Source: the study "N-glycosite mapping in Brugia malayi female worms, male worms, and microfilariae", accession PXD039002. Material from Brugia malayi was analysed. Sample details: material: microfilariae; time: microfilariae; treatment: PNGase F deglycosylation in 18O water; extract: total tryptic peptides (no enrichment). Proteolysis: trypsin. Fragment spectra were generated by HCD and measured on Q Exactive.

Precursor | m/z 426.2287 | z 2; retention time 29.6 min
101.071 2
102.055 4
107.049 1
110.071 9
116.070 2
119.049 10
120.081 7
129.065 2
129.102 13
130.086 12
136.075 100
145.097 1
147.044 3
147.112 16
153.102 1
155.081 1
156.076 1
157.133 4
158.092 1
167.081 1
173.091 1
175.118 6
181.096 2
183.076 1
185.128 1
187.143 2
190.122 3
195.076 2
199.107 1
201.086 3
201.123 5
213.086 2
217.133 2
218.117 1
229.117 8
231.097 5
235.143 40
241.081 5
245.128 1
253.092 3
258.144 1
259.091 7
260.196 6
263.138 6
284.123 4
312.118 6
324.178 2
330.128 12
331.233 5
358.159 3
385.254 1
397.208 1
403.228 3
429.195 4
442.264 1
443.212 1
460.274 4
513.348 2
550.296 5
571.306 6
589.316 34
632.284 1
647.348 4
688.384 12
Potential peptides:
  YVEEAIK, firm, 99%
Mods: none | Error: -0.9 ppm | Share of listed intensity explained: 78% | Cleavages seen: 6 of 6 | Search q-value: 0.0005 | Measured neutral mass: 850.443 Da
Matched peaks:
147.112 → y1
260.196 → y2
331.233 → y3
460.274 → y4
589.316 → y5
688.384 → y6
263.138 → b2
129.102 → y1-H2O
130.086 → y1-NH3
442.264 → y4-H2O
571.306 → y5-H2O
245.128 → b2-H2O
235.143 → a2
157.133 → int AI-CO
173.091 → int EA-CO
183.076 → int EA-H2O
185.128 → int AI
201.086 → int EA
201.123 → int VE-CO
229.117 → int VE
231.097 → int EE-CO
241.081 → int EE-H2O
259.091 → int EE
312.118 → int EEA-H2O
330.128 → int EEA
358.159 → int VEE
429.195 → int VEEA
443.212 → int EEAI
102.055 → imm. E
136.075 → imm. Y